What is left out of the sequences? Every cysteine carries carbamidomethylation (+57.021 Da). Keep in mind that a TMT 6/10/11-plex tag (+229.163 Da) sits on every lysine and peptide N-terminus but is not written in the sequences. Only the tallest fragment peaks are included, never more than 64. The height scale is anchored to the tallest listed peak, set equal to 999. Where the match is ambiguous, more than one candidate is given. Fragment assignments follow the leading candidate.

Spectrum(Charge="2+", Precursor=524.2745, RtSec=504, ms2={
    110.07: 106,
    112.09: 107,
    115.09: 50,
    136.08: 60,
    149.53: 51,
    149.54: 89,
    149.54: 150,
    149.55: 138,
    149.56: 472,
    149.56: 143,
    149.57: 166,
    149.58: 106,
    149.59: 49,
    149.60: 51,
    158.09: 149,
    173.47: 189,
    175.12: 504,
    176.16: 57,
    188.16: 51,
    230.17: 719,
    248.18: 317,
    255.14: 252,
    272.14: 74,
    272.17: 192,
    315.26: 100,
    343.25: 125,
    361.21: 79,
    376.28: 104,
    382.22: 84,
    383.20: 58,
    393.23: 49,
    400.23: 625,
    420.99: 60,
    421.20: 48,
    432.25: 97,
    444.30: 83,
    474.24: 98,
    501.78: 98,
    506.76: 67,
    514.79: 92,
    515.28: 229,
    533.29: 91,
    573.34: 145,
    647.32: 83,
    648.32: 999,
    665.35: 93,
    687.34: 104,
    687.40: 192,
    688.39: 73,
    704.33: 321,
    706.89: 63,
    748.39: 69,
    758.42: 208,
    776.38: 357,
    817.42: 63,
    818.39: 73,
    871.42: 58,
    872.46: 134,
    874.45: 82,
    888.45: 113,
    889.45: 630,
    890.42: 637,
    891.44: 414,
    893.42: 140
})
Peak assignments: 648.32 b4; 230.17 cleaved tag; 400.23 y3; 175.12 y1; 776.38 b5; 255.14 y2-NH3; 272.17 y2; 158.09 y1-NH3; 112.09 imm(R-NH3); 687.34 y6; 432.25 b2; 533.29 b3; 382.22 y3-H2O; 361.21 b1; 748.39 a5; 383.20 y3-NH3
Hits:
#1 MATDQPR (99%)
Formula: C40[13C]4H75N12[15N]O14S
Theoretical neutral mass: 1046.5382 Da
Precursor mass error: -3.5 ppm
Share of listed intensity explained: 39%
From protein: Acyltransferase-like protein (CTHT_0068560, G0SH37)
Location: 194-200
Taxon: Chaetomium thermophilum
Neutral mass: 1046.534 Da
Stretches of unproven order: none

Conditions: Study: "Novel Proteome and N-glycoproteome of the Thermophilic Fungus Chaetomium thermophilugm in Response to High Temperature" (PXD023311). The sample analysed here came from Thermochaetoides thermophila. Recorded for this sample: strain: CGMCC 3.17990; material: mycelium; medium: CCM medium; time: 3 days growth; temperature: 30, 50 and 55 °C mixed in one TMT set; fraction: 13. The digesting enzyme was trypsin. Instrument used: Q Exactive Plus. Fragmentation used: HCD.